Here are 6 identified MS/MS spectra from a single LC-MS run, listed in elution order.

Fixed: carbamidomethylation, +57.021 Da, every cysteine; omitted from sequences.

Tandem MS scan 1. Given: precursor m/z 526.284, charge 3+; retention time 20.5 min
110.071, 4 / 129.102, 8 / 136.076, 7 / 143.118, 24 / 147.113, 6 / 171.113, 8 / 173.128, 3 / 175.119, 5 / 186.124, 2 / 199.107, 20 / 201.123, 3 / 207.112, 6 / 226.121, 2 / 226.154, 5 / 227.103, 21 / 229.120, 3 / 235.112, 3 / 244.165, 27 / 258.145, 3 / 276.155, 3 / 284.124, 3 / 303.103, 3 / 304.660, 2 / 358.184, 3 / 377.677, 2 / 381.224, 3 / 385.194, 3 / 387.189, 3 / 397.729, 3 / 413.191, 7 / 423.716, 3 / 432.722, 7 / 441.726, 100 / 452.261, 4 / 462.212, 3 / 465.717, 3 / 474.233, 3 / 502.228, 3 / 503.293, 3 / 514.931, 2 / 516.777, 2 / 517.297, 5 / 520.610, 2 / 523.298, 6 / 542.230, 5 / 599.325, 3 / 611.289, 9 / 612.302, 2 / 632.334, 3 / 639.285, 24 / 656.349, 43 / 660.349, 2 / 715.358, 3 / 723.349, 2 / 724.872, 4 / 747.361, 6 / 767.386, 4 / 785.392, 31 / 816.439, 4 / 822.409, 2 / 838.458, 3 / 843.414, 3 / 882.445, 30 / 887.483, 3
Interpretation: KFREEEQLLQEK
Estimated probability: 0.90
Competing matches: none
Matched intensity: 8%
Protein match: Trichohyalin (TCHH, A0A3Q1LZM5)
Taxon: Bos taurus
Order taken from the database: F2-E5, E6-Q7, L9-Q10
Annotation:
110.071, 4 (?) / 129.102, 8 (y1-H2O) / 136.076, 7 (?) / 143.118, 24 (?) / 147.113, 6 (y1) / 171.113, 8 (?) / 173.128, 3 (?) / 175.119, 5 (?) / 186.124, 2 (?) / 199.107, 20 (?) / 201.123, 3 (?) / 207.112, 6 (?) / 226.121, 2 (?) / 226.154, 5 (?) / 227.103, 21 (?) / 229.120, 3 (?) / 235.112, 3 (?) / 244.165, 27 (?) / 258.145, 3 (y2-H2O) / 276.155, 3 (y2) / 284.124, 3 (?) / 303.103, 3 (?) / 304.660, 2 (?) / 358.184, 3 (?) / 377.677, 2 (?) / 381.224, 3 (?) / 385.194, 3 (?) / 387.189, 3 (y3-NH3) / 397.729, 3 (?) / 413.191, 7 (?) / 423.716, 3 (?) / 432.722, 7 (?) / 441.726, 100 (?) / 452.261, 4 (?) / 462.212, 3 (?) / 465.717, 3 (b7-NH3^2) / 474.233, 3 (b7^2) / 502.228, 3 (?) / 503.293, 3 (?) / 514.931, 2 (?) / 516.777, 2 (?) / 517.297, 5 (y4) / 520.610, 2 (prec-NH3^3) / 523.298, 6 (?) / 542.230, 5 (?) / 599.325, 3 (?) / 611.289, 9 (?) / 612.302, 2 (?) / 632.334, 3 (?) / 639.285, 24 (?) / 656.349, 43 (?) / 660.349, 2 (?) / 715.358, 3 (?) / 723.349, 2 (?) / 724.872, 4 (y11^2) / 747.361, 6 (?) / 767.386, 4 (?) / 785.392, 31 (?) / 816.439, 4 (?) / 822.409, 2 (?) / 838.458, 3 (?) / 843.414, 3 (?) / 882.445, 30 (?) / 887.483, 3 (y7)

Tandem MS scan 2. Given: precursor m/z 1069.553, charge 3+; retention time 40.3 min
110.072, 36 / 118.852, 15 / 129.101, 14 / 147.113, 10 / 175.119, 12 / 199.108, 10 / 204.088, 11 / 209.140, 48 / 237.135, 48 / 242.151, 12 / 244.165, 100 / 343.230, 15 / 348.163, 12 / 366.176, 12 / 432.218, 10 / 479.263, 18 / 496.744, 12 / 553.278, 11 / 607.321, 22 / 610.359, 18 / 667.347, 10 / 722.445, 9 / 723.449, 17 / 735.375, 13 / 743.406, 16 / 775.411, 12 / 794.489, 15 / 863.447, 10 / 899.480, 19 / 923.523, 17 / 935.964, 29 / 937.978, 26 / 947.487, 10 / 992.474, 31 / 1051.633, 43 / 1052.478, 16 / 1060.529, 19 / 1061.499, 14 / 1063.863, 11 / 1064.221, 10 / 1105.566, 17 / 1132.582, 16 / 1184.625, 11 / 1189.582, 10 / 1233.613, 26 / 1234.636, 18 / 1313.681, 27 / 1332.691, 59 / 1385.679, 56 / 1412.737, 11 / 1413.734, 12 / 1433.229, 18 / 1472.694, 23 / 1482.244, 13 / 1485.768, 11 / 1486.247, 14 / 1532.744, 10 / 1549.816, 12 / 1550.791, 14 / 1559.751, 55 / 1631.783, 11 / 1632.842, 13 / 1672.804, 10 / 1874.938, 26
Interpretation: HVELQQQELQVPEVHVELQQQESQVPK
Estimated probability: 0.99
Competing matches: none
Matched intensity: 58%
Protein match: IVL protein (IVL, A6QNU2)
Taxon: Bos taurus
Order taken from the database: H1-V2, P12-V14, L18-Q19, Q20-Q24
Annotation:
110.072, 36 (imm H) / 118.852, 15 (?) / 129.101, 14 (y1-H2O) / 147.113, 10 (y1) / 175.119, 12 (?) / 199.108, 10 (?) / 204.088, 11 (?) / 209.140, 48 (a2) / 237.135, 48 (b2) / 242.151, 12 (LQ internal) / 244.165, 100 (y2) / 343.230, 15 (y3) / 348.163, 12 (b3-H2O) / 366.176, 12 (b3) / 432.218, 10 (b7^2) / 479.263, 18 (b4) / 496.744, 12 (b8^2) / 553.278, 11 (b9^2) / 607.321, 22 (b5) / 610.359, 18 (?) / 667.347, 10 (?) / 722.445, 9 (?) / 723.449, 17 (?) / 735.375, 13 (b6) / 743.406, 16 (?) / 775.411, 12 (y13^2) / 794.489, 15 (?) / 863.447, 10 (b7) / 899.480, 19 (?) / 923.523, 17 (?) / 935.964, 29 (?) / 937.978, 26 (y16^2) / 947.487, 10 (b16^2) / 992.474, 31 (b8) / 1051.633, 43 (?) / 1052.478, 16 (?) / 1060.529, 19 (?) / 1061.499, 14 (?) / 1063.863, 11 (prec-NH3^3) / 1064.221, 10 (?) / 1105.566, 17 (b9) / 1132.582, 16 (b19^2) / 1184.625, 11 (y10) / 1189.582, 10 (?) / 1233.613, 26 (b10) / 1234.636, 18 (?) / 1313.681, 27 (y11) / 1332.691, 59 (b11) / 1385.679, 56 (?) / 1412.737, 11 (y12) / 1413.734, 12 (y12 13C) / 1433.229, 18 (?) / 1472.694, 23 (?) / 1482.244, 13 (b25^2) / 1485.768, 11 (y25^2) / 1486.247, 14 (?) / 1532.744, 10 (y13-NH3) / 1549.816, 12 (y13) / 1550.791, 14 (?) / 1559.751, 55 (?) / 1631.783, 11 (?) / 1632.842, 13 (?) / 1672.804, 10 (?) / 1874.938, 26 (y16)

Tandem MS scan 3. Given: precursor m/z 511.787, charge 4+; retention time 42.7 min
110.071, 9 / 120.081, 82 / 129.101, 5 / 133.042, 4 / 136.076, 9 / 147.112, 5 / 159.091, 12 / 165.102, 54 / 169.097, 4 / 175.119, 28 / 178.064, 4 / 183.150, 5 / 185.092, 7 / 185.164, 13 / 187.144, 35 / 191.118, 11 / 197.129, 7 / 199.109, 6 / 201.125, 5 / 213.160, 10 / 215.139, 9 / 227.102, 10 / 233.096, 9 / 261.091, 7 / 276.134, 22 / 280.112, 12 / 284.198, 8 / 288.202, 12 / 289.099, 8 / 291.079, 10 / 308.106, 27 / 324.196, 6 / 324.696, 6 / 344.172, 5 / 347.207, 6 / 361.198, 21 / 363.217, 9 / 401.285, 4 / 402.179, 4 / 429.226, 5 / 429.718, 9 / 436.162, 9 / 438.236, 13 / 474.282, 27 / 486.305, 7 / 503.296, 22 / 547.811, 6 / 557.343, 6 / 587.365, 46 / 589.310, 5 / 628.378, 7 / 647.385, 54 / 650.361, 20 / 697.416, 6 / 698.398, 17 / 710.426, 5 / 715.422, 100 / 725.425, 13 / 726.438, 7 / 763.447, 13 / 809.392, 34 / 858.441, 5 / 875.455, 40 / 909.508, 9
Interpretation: VTHLKEELPTWATHILR
Estimated probability: 0.90
Competing matches: none
Matched intensity: 9%
Protein match: Prominin 2 (PROM2, E1BM92)
Taxon: Bos taurus
Order taken from the database: V1-T2, H3-L8, P9-W11, A12-H14
Annotation:
110.071, 9 (imm H) / 120.081, 82 (?) / 129.101, 5 (?) / 133.042, 4 (?) / 136.076, 9 (?) / 147.112, 5 (?) / 159.091, 12 (imm W) / 165.102, 54 (?) / 169.097, 4 (?) / 175.119, 28 (y1) / 178.064, 4 (?) / 183.150, 5 (?) / 185.092, 7 (?) / 185.164, 13 (?) / 187.144, 35 (?) / 191.118, 11 (?) / 197.129, 7 (?) / 199.109, 6 (?) / 201.125, 5 (b2) / 213.160, 10 (?) / 215.139, 9 (?) / 227.102, 10 (?) / 233.096, 9 (?) / 261.091, 7 (?) / 276.134, 22 (?) / 280.112, 12 (?) / 284.198, 8 (?) / 288.202, 12 (y2) / 289.099, 8 (?) / 291.079, 10 (?) / 308.106, 27 (?) / 324.196, 6 (?) / 324.696, 6 (?) / 344.172, 5 (?) / 347.207, 6 (y6-NH3^2) / 361.198, 21 (?) / 363.217, 9 (?) / 401.285, 4 (y3) / 402.179, 4 (?) / 429.226, 5 (?) / 429.718, 9 (?) / 436.162, 9 (?) / 438.236, 13 (?) / 474.282, 27 (?) / 486.305, 7 (?) / 503.296, 22 (?) / 547.811, 6 (y9^2) / 557.343, 6 (?) / 587.365, 46 (?) / 589.310, 5 (?) / 628.378, 7 (?) / 647.385, 54 (?) / 650.361, 20 (?) / 697.416, 6 (?) / 698.398, 17 (?) / 710.426, 5 (y6) / 715.422, 100 (?) / 725.425, 13 (?) / 726.438, 7 (?) / 763.447, 13 (?) / 809.392, 34 (?) / 858.441, 5 (?) / 875.455, 40 (?) / 909.508, 9 (?)

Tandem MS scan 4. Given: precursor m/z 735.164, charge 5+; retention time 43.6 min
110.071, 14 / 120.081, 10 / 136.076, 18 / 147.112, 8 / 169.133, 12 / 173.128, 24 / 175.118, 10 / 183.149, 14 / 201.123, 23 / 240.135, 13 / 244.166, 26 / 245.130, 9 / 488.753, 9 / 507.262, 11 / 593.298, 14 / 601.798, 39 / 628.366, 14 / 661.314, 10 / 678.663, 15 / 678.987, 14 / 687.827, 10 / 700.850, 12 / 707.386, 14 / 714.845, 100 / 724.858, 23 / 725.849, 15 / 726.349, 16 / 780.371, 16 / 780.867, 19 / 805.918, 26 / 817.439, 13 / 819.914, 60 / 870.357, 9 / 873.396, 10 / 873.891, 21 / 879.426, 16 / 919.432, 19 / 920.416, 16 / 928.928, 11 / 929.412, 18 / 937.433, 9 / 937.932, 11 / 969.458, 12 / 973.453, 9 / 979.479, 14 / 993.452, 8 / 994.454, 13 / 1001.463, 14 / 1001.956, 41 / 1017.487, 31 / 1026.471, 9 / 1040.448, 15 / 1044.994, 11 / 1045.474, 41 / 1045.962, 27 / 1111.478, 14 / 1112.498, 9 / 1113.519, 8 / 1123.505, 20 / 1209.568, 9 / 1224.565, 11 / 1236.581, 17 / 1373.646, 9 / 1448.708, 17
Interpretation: GRPEPGRPEPEPEPLPVCTQPFSHYGQALCLR
Estimated probability: 0.90
Competing matches: none
Matched intensity: 36%
Order taken from the database: G1-E9, P10-E11, P12-E13, P14-L15, P16-V17, C18-Q20, P21-Y25, G26-L31
Annotation:
110.071, 14 (imm H) / 120.081, 10 (imm F) / 136.076, 18 (imm Y) / 147.112, 8 (?) / 169.133, 12 (?) / 173.128, 24 (?) / 175.118, 10 (y1) / 183.149, 14 (?) / 201.123, 23 (?) / 240.135, 13 (?) / 244.166, 26 (?) / 245.130, 9 (?) / 488.753, 9 (b9^2) / 507.262, 11 (?) / 593.298, 14 (?) / 601.798, 39 (b11^2) / 628.366, 14 (?) / 661.314, 10 (?) / 678.663, 15 (y17^3) / 678.987, 14 (?) / 687.827, 10 (?) / 700.850, 12 (?) / 707.386, 14 (?) / 714.845, 100 (b13^2) / 724.858, 23 (y12^2) / 725.849, 15 (?) / 726.349, 16 (?) / 780.371, 16 (y13-NH3^2) / 780.867, 19 (y13-NH3^2 13C) / 805.918, 26 (?) / 817.439, 13 (y7) / 819.914, 60 (b15^2) / 870.357, 9 (?) / 873.396, 10 (?) / 873.891, 21 (?) / 879.426, 16 (?) / 919.432, 19 (y15^2) / 920.416, 16 (?) / 928.928, 11 (?) / 929.412, 18 (?) / 937.433, 9 (?) / 937.932, 11 (?) / 969.458, 12 (?) / 973.453, 9 (?) / 979.479, 14 (?) / 993.452, 8 (?) / 994.454, 13 (?) / 1001.463, 14 (?) / 1001.956, 41 (?) / 1017.487, 31 (y17^2) / 1026.471, 9 (?) / 1040.448, 15 (?) / 1044.994, 11 (?) / 1045.474, 41 (?) / 1045.962, 27 (?) / 1111.478, 14 (?) / 1112.498, 9 (?) / 1113.519, 8 (?) / 1123.505, 20 (?) / 1209.568, 9 (?) / 1224.565, 11 (?) / 1236.581, 17 (?) / 1373.646, 9 (?) / 1448.708, 17 (y12)

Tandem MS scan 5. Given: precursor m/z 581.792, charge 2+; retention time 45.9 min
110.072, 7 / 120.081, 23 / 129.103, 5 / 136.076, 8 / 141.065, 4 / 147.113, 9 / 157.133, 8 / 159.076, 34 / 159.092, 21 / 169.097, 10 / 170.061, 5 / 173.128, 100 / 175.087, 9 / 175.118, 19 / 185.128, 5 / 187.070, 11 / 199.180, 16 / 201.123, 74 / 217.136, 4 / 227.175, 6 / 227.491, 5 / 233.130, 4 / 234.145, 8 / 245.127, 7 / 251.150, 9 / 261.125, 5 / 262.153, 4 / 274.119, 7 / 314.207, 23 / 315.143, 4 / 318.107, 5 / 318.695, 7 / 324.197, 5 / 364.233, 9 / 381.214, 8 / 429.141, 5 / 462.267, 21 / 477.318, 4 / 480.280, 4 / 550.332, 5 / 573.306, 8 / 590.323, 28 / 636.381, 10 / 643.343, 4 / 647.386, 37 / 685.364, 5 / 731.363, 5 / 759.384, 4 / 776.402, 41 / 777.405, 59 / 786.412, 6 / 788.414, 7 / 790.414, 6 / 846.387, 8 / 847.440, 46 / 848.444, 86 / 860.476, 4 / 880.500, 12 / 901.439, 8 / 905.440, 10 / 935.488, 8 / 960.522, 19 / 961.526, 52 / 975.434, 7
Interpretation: GTVDFYFSVK
Estimated probability: 0.90
Competing matches: none
Matched intensity: 13%
Order taken from the database: G1-T2, F7-V9
Annotation:
110.072, 7 (?) / 120.081, 23 (imm F) / 129.103, 5 (y1-H2O) / 136.076, 8 (imm Y) / 141.065, 4 (b2-H2O) / 147.113, 9 (y1) / 157.133, 8 (?) / 159.076, 34 (b2) / 159.092, 21 (?) / 169.097, 10 (?) / 170.061, 5 (?) / 173.128, 100 (?) / 175.087, 9 (?) / 175.118, 19 (?) / 185.128, 5 (?) / 187.070, 11 (?) / 199.180, 16 (?) / 201.123, 74 (?) / 217.136, 4 (?) / 227.175, 6 (?) / 227.491, 5 (?) / 233.130, 4 (?) / 234.145, 8 (?) / 245.127, 7 (?) / 251.150, 9 (?) / 261.125, 5 (?) / 262.153, 4 (?) / 274.119, 7 (?) / 314.207, 23 (?) / 315.143, 4 (?) / 318.107, 5 (?) / 318.695, 7 (?) / 324.197, 5 (?) / 364.233, 9 (?) / 381.214, 8 (?) / 429.141, 5 (?) / 462.267, 21 (y4-H2O) / 477.318, 4 (?) / 480.280, 4 (y4) / 550.332, 5 (?) / 573.306, 8 (?) / 590.323, 28 (?) / 636.381, 10 (?) / 643.343, 4 (y5) / 647.386, 37 (?) / 685.364, 5 (?) / 731.363, 5 (?) / 759.384, 4 (?) / 776.402, 41 (?) / 777.405, 59 (?) / 786.412, 6 (?) / 788.414, 7 (?) / 790.414, 6 (y6) / 846.387, 8 (?) / 847.440, 46 (?) / 848.444, 86 (?) / 860.476, 4 (?) / 880.500, 12 (?) / 901.439, 8 (?) / 905.440, 10 (y7) / 935.488, 8 (?) / 960.522, 19 (?) / 961.526, 52 (?) / 975.434, 7 (?)
Probably mixed in: SLLAWQSLSR, 2+, precursor 580.83. Ions: 175.12 (y1); 201.12 (b2); 262.15 (y2); 314.21 (b3); 590.32 (y5); 776.40 (y6); 786.41 (b7); 847.44 (y7); 960.52 (y8)

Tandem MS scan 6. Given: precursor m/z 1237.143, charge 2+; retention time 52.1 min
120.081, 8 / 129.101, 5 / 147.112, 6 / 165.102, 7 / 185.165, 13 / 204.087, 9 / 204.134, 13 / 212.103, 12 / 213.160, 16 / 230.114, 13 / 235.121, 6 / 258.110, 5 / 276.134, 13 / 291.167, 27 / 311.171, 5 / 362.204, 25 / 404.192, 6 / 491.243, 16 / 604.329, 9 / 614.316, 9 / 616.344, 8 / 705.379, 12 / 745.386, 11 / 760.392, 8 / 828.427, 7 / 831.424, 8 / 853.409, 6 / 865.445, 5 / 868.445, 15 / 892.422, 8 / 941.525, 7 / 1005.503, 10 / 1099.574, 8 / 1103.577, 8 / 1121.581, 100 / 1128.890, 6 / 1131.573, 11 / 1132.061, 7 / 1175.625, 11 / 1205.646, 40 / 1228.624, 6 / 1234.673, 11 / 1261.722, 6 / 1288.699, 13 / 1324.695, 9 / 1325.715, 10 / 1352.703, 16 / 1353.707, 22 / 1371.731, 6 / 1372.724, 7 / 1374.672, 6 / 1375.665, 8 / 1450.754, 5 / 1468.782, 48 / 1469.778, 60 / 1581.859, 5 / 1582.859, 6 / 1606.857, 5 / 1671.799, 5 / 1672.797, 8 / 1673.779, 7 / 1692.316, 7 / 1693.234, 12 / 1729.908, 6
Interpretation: LVFQQEM[Oxidation]LPHIPGVYTLEASGK
Estimated probability: 0.99
Competing matches: none
Matched intensity: 70%
Protein match: Alpha-2-macroglobulin like 1 (A2ML1, F1MB32)
Taxon: Bos taurus
Order taken from the database: L1-V2, F3-Q5, P12-V14
Annotation:
120.081, 8 (imm F) / 129.101, 5 (y1-H2O) / 147.112, 6 (y1) / 165.102, 7 (?) / 185.165, 13 (a2) / 204.087, 9 (?) / 204.134, 13 (y2) / 212.103, 12 (?) / 213.160, 16 (b2) / 230.114, 13 (QE-CO internal) / 235.121, 6 (?) / 258.110, 5 (QE internal) / 276.134, 13 (FQ internal) / 291.167, 27 (y3) / 311.171, 5 (?) / 362.204, 25 (y4) / 404.192, 6 (FQQ internal) / 491.243, 16 (y5) / 604.329, 9 (y6) / 614.316, 9 (?) / 616.344, 8 (b5) / 705.379, 12 (y7) / 745.386, 11 (b6) / 760.392, 8 (?) / 828.427, 7 (b7-CH4SO) / 831.424, 8 (?) / 853.409, 6 (?) / 865.445, 5 (?) / 868.445, 15 (y8) / 892.422, 8 (b7) / 941.525, 7 (?) / 1005.503, 10 (b8) / 1099.574, 8 (?) / 1103.577, 8 (y11-H2O) / 1121.581, 100 (y11) / 1128.890, 6 (?) / 1131.573, 11 (?) / 1132.061, 7 (?) / 1175.625, 11 (b10-CH4SO) / 1205.646, 40 (?) / 1228.624, 6 (prec-NH3^2) / 1234.673, 11 (y12) / 1261.722, 6 (?) / 1288.699, 13 (b11-CH4SO) / 1324.695, 9 (?) / 1325.715, 10 (?) / 1352.703, 16 (b11) / 1353.707, 22 (y13-H2O) / 1371.731, 6 (y13) / 1372.724, 7 (y13 13C) / 1374.672, 6 (?) / 1375.665, 8 (?) / 1450.754, 5 (y14-H2O) / 1468.782, 48 (y14) / 1469.778, 60 (y14 13C) / 1581.859, 5 (y15) / 1582.859, 6 (y15 13C) / 1606.857, 5 (?) / 1671.799, 5 (?) / 1672.797, 8 (?) / 1673.779, 7 (?) / 1692.316, 7 (?) / 1693.234, 12 (?) / 1729.908, 6 (?)

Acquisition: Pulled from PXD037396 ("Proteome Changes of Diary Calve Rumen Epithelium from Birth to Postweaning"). Derived from Bos taurus. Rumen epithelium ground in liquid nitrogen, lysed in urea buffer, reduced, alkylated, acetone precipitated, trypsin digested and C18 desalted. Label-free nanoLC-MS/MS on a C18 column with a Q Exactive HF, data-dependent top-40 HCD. Sample details: strain: Holstein; material: rumen epithelium. The peptides come from proteins digested with trypsin. Fragment spectra were generated by HCD and measured on Q Exactive HF.